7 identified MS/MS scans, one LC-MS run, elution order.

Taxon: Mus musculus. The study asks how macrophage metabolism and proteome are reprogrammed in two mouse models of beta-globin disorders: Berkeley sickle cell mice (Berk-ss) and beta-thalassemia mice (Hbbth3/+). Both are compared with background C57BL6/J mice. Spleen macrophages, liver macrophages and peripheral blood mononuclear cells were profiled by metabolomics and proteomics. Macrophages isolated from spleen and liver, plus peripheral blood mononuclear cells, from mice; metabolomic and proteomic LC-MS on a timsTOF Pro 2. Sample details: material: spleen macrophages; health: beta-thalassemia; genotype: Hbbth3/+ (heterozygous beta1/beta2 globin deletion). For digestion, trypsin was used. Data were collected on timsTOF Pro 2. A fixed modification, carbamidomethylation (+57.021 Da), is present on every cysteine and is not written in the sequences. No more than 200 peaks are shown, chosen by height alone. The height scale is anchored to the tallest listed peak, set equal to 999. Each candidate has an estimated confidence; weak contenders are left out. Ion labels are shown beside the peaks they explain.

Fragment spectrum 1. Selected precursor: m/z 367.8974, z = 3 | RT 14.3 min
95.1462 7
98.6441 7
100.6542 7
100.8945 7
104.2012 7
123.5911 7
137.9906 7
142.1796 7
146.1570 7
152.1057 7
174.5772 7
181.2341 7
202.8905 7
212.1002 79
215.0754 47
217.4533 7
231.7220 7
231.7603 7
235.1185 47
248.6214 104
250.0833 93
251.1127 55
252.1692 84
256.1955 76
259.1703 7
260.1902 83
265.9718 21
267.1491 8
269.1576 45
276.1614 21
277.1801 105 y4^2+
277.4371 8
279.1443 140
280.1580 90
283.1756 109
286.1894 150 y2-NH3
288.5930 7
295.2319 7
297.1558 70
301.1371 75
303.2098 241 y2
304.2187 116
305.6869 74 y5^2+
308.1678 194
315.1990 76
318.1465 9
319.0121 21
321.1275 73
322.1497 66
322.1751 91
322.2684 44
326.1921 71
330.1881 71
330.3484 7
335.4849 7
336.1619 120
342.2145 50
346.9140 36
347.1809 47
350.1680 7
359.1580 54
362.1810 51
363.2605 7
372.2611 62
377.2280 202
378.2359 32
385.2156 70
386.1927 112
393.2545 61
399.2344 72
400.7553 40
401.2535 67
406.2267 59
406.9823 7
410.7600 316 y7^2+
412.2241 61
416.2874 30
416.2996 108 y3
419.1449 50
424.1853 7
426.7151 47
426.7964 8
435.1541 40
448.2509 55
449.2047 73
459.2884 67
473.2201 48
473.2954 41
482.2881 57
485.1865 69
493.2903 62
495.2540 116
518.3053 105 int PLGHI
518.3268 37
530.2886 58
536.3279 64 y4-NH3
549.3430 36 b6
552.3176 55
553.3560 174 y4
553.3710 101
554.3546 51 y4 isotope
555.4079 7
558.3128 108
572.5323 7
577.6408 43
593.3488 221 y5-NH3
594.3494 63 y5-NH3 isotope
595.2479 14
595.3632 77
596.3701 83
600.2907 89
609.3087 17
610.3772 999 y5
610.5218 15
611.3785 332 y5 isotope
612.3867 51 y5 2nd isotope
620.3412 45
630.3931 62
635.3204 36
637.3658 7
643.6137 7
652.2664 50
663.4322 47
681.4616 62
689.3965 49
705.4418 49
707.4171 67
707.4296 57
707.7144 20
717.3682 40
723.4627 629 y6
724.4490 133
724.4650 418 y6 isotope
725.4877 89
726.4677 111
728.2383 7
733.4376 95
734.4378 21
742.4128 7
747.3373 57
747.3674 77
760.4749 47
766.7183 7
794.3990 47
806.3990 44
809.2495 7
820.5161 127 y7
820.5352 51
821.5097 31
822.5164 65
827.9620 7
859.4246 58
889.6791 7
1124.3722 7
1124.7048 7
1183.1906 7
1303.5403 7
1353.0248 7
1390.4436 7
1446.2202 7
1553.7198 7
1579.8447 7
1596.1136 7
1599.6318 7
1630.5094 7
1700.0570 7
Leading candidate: APLPLGHIKR [very high, 99%]

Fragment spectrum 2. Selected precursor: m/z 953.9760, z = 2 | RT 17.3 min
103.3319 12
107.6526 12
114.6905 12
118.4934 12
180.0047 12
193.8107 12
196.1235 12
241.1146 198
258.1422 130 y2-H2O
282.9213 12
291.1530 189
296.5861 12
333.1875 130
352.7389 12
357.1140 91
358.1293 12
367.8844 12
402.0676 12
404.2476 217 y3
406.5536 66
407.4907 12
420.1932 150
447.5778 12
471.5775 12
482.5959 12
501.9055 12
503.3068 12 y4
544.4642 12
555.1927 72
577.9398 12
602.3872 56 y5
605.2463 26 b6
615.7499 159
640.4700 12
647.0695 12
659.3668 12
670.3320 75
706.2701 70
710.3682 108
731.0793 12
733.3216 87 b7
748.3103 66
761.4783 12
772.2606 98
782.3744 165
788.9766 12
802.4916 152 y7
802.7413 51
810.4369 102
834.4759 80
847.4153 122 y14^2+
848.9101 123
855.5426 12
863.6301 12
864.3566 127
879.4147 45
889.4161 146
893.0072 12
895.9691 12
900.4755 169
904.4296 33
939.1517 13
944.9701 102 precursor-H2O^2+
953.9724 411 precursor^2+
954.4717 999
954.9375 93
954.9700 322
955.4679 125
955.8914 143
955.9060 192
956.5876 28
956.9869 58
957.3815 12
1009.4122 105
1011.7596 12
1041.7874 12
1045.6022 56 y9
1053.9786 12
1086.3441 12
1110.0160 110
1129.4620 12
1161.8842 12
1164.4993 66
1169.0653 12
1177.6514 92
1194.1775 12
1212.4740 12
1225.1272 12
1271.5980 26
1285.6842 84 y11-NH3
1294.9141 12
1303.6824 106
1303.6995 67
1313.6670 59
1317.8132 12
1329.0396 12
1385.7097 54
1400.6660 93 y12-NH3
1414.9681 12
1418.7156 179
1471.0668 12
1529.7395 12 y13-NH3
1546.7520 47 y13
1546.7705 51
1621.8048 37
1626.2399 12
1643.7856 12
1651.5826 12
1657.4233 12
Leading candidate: AAAFEDQENETVVVKEK [very high, 99%]

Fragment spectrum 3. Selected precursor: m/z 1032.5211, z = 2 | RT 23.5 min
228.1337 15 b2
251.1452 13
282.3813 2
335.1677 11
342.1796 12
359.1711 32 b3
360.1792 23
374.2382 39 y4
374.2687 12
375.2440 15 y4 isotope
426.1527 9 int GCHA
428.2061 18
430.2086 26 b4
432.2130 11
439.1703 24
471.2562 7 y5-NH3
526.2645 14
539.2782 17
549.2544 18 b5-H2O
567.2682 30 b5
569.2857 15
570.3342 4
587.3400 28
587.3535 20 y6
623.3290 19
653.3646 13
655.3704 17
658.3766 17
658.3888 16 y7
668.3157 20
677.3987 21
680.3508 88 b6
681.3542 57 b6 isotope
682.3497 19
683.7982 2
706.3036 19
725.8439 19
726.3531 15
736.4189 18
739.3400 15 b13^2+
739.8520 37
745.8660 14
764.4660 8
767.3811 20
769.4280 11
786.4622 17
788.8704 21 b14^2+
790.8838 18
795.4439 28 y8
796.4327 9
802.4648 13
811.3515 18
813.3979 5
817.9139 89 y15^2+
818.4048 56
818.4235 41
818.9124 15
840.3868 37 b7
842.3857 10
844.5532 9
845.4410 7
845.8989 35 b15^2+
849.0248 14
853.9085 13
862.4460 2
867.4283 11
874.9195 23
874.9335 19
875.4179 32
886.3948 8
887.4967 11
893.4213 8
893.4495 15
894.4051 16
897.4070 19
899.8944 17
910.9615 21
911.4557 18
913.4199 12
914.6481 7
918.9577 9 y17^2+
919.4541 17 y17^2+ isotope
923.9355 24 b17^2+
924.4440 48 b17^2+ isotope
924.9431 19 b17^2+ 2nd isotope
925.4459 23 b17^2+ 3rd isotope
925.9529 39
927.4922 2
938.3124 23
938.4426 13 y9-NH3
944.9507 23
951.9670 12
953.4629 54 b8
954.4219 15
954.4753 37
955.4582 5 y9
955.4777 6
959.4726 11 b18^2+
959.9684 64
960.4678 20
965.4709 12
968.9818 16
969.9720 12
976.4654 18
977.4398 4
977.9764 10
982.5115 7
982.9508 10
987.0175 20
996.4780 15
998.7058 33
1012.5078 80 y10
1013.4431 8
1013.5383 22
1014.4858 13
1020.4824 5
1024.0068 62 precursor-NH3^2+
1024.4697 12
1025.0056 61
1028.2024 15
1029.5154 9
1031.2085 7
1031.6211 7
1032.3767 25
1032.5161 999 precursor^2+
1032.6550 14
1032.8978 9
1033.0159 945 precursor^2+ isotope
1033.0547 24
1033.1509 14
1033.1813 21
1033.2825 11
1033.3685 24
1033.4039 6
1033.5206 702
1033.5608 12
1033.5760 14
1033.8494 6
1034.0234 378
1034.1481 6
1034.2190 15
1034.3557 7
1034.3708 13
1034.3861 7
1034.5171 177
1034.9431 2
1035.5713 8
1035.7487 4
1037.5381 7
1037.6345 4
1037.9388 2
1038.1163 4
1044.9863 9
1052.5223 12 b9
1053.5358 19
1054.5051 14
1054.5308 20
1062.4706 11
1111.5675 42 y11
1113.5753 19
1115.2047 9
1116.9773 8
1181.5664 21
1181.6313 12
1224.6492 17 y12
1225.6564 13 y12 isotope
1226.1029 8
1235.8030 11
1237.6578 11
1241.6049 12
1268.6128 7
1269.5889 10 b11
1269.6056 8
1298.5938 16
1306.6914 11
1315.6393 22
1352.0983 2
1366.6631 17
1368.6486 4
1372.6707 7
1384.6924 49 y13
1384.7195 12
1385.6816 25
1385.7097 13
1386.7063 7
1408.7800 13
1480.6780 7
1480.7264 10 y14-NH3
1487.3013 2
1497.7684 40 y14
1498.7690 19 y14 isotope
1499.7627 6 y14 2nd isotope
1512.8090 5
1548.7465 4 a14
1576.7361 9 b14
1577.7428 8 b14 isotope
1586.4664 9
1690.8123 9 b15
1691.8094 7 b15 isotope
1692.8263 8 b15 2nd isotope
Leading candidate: INMAHLCIVGCHAVNGVAK [very high, 99%]

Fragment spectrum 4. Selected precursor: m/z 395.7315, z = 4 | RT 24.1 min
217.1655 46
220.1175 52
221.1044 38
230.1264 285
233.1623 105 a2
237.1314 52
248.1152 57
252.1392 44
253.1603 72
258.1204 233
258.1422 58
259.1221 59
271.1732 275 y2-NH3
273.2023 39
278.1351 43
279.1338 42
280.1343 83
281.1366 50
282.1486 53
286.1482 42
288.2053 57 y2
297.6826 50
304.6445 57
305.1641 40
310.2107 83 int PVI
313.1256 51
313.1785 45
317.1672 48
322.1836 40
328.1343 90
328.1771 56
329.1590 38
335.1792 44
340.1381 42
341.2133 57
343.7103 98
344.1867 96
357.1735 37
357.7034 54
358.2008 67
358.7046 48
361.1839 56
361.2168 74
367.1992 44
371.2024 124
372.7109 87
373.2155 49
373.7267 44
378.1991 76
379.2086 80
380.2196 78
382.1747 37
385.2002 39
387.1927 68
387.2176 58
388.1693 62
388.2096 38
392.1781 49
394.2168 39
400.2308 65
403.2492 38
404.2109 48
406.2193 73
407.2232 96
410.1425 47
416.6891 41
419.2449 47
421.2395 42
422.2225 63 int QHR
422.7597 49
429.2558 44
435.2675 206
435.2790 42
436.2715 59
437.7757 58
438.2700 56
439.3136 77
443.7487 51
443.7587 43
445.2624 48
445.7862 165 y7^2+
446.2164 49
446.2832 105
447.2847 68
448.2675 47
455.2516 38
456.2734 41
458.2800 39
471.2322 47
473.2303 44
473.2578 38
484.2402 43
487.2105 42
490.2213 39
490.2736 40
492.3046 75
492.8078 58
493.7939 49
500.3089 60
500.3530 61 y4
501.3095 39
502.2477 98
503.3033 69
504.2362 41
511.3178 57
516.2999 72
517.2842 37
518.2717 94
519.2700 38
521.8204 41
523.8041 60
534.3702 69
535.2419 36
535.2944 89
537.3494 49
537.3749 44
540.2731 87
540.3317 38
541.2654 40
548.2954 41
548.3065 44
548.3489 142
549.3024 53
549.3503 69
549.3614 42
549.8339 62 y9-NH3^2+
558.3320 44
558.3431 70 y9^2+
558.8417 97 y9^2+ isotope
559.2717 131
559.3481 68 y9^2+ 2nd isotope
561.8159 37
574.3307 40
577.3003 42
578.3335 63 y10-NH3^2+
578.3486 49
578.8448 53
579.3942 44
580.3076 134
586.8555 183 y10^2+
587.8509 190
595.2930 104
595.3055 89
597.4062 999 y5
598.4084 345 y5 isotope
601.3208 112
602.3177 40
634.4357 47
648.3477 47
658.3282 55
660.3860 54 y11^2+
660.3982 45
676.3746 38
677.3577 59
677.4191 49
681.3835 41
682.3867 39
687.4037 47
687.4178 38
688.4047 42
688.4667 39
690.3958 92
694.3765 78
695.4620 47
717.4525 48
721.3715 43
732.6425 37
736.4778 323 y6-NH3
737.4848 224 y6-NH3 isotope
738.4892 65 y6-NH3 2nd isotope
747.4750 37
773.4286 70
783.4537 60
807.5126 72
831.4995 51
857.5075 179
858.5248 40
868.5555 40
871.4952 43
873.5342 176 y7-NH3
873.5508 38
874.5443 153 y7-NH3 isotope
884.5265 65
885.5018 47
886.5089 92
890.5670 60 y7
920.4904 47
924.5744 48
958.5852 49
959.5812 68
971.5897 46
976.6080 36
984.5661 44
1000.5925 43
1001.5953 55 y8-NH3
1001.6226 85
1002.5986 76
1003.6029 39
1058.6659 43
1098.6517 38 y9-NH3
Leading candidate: LFFGPQHRPVILR [very high, 99%]

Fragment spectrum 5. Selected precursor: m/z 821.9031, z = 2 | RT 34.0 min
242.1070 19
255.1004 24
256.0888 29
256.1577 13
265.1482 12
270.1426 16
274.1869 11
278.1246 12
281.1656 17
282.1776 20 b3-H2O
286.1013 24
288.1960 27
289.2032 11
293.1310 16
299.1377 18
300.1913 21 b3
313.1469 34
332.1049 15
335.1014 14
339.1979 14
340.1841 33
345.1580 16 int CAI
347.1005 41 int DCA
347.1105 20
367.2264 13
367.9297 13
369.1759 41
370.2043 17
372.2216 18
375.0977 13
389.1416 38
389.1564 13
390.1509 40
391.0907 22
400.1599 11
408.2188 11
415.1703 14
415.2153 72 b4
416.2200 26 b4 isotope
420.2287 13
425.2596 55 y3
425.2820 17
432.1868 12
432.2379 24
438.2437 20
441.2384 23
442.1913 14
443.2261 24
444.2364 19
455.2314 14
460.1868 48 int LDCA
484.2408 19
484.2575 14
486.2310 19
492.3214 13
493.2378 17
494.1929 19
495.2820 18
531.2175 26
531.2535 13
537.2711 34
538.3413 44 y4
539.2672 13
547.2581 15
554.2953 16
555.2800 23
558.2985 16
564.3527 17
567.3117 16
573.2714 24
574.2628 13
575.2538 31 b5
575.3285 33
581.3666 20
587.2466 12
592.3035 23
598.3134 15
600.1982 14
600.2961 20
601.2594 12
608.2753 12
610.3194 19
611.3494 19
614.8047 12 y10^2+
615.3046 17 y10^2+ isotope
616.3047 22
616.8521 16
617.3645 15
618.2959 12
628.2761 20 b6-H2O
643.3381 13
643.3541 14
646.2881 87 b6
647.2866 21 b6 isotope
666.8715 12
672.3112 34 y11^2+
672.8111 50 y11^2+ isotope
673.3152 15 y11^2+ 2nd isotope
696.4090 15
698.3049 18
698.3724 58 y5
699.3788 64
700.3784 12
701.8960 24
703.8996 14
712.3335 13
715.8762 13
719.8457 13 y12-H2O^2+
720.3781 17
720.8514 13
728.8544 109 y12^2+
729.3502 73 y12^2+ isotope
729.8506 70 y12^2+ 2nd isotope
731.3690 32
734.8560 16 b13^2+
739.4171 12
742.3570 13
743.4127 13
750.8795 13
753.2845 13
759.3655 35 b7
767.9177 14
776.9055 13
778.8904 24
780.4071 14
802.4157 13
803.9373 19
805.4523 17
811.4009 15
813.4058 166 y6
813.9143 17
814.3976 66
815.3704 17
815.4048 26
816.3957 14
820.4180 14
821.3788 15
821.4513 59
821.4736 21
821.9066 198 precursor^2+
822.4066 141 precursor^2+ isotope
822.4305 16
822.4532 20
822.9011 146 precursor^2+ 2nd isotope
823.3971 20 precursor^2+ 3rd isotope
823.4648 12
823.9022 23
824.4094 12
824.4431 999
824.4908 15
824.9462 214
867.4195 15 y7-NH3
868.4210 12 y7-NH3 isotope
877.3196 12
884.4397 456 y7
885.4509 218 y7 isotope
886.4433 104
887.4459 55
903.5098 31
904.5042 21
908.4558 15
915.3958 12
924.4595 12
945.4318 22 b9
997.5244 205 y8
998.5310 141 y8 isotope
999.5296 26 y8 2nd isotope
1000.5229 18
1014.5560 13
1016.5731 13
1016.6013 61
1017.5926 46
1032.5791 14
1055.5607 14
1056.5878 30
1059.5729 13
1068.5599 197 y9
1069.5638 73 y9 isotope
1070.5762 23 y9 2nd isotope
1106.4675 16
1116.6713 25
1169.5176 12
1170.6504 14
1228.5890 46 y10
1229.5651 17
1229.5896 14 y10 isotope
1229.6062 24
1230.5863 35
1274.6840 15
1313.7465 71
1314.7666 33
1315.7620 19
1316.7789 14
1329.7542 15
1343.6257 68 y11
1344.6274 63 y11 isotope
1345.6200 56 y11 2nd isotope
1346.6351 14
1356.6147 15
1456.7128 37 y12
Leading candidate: SVLDCAIADCLHLR [very high, 99%]

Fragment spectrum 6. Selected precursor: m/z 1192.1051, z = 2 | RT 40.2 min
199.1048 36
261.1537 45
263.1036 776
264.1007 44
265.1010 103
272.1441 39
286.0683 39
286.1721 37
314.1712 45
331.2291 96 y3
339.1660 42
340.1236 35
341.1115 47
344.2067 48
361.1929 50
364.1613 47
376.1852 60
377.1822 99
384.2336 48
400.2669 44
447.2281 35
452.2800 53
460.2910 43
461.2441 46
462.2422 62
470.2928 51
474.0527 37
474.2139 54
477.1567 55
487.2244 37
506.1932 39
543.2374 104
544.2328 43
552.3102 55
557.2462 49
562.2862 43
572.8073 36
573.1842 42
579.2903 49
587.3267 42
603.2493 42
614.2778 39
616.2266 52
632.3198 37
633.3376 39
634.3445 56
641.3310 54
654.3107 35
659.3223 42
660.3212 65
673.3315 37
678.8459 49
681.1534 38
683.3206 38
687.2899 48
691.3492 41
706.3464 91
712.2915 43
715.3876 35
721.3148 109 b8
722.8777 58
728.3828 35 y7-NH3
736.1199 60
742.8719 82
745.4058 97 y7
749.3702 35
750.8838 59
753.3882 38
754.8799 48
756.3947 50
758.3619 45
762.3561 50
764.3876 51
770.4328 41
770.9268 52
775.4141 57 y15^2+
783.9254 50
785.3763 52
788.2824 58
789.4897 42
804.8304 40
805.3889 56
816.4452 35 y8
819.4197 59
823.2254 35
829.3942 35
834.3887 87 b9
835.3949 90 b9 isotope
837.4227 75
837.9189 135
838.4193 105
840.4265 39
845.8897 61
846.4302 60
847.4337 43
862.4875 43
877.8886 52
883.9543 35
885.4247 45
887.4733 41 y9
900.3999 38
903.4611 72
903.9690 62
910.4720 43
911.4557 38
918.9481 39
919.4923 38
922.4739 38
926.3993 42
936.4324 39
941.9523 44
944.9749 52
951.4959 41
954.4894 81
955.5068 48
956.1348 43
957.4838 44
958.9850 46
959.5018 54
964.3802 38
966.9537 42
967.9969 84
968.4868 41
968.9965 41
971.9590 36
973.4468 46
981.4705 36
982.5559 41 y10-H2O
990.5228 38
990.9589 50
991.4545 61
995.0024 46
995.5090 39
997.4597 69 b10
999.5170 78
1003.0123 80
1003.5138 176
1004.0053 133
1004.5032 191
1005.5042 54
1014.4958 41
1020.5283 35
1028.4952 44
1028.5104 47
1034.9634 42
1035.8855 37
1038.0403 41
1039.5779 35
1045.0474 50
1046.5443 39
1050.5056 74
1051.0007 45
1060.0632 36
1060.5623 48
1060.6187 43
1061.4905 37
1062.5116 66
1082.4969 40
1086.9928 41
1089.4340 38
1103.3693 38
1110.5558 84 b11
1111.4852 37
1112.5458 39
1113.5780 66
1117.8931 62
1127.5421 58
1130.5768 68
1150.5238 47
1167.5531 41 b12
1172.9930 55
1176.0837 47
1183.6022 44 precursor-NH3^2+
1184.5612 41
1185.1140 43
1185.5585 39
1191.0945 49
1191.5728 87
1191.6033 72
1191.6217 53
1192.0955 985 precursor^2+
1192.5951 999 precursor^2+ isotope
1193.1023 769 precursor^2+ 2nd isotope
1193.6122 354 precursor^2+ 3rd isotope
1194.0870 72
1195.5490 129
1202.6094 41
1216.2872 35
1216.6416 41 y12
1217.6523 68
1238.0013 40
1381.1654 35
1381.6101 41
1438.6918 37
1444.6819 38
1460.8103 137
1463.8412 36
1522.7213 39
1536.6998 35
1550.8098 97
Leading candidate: IGSGSFGDIYLGTDIAAGEEVAIK [high, 90%]

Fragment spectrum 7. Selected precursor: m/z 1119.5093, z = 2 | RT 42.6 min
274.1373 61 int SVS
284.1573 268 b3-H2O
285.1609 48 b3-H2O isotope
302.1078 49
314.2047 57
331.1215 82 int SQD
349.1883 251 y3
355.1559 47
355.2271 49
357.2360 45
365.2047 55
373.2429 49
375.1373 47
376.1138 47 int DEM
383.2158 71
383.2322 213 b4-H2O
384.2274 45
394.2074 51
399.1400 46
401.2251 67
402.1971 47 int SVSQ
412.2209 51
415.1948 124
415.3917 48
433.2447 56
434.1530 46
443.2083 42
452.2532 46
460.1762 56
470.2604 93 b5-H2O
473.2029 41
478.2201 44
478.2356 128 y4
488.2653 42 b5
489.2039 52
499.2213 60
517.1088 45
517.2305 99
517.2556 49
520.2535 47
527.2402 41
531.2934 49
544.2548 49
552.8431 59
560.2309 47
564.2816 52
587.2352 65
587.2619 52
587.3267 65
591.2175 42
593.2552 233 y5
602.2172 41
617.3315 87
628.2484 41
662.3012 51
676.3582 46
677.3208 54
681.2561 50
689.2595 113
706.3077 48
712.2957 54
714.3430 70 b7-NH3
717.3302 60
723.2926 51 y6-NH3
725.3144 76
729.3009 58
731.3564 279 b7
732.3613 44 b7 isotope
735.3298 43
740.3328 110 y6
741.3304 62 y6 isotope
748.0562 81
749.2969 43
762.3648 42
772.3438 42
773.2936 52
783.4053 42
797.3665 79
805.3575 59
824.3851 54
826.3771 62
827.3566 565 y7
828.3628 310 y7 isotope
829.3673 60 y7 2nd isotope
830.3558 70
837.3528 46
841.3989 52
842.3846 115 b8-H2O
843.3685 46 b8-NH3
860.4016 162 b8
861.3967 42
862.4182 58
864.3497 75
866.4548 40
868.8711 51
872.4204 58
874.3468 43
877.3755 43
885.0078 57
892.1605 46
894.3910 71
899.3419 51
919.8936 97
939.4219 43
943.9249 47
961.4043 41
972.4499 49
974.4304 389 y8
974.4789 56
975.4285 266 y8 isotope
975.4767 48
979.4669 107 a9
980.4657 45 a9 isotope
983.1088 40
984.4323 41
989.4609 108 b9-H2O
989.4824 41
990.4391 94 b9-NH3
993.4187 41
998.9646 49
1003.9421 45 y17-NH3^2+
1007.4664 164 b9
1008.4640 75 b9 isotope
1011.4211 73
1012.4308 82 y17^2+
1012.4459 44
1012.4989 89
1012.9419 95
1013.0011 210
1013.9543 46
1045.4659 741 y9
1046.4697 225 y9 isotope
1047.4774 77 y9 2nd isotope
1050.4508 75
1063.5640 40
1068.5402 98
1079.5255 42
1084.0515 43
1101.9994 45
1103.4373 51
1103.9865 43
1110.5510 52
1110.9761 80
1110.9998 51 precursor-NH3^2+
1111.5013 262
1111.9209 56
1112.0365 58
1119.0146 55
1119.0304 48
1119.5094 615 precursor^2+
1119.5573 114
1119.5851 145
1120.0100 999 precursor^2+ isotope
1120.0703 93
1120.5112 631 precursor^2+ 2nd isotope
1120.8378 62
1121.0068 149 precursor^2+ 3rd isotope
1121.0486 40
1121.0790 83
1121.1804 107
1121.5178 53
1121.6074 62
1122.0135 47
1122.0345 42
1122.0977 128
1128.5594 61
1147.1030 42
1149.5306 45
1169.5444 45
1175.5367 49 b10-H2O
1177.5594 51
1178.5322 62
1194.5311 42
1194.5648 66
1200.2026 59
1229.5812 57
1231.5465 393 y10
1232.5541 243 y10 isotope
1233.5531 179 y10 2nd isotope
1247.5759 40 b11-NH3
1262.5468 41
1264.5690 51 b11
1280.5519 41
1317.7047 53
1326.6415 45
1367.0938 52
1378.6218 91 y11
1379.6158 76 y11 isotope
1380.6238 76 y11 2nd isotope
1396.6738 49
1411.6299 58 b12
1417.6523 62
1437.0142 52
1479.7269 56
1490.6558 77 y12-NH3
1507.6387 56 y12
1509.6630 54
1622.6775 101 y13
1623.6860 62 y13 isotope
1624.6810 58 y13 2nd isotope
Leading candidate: TLSVSQDEFWAFSFDEMAK [very high, 99%]